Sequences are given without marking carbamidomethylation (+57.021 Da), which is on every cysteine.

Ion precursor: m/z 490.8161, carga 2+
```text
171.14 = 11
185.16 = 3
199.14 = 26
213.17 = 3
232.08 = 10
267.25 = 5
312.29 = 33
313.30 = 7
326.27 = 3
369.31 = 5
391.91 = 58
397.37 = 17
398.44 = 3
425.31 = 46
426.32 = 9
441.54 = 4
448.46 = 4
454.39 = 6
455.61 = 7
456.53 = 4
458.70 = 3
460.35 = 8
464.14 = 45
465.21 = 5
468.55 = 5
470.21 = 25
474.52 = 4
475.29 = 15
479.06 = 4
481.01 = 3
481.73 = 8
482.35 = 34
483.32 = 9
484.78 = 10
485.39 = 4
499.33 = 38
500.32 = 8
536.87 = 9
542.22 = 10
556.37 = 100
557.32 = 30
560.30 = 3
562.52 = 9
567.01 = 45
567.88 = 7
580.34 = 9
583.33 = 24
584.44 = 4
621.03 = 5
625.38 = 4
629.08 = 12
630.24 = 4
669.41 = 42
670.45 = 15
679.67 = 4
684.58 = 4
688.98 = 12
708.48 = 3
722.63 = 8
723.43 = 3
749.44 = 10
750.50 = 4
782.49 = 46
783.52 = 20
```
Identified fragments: 232.08 is y2; 499.33 is y5; 556.37 is y6; 669.41 is y7; 782.49 is y8; 391.91 is y8^2+; 199.14 is b2; 312.29 is b3; 425.31 is b4; 749.44 is b8; 171.14 is a2; 397.37 is a4; 454.39 is a5; 481.73 is prec-H2O^2+; 426.32 is b4 isotope; 500.32 is y5 isotope; 557.32 is y6 isotope; 670.45 is y7 isotope; 750.50 is b8 isotope; 783.52 is y8 isotope
Potential peptides:
1. VVLIGPGIGR (prob. 99%)
Modified residues: none
Calculated mass: 979.6179 Da
Intensity explained: 57%
Cleavages seen: 5 of 9
Residues whose order the peaks leave open: P6-I8, G9-R10

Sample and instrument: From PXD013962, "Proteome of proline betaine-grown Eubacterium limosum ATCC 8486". This sample is of Eubacterium limosum origin. Sample details: strain: ATCC 8486; material: cells; medium: defined medium with 50 mM proline betaine; treatment: growth substrate proline betaine. Digestion of the proteins employed trypsin. Measured on Orbitrap Fusion. The fragment scans are low resolution (about ±0.5 m/z).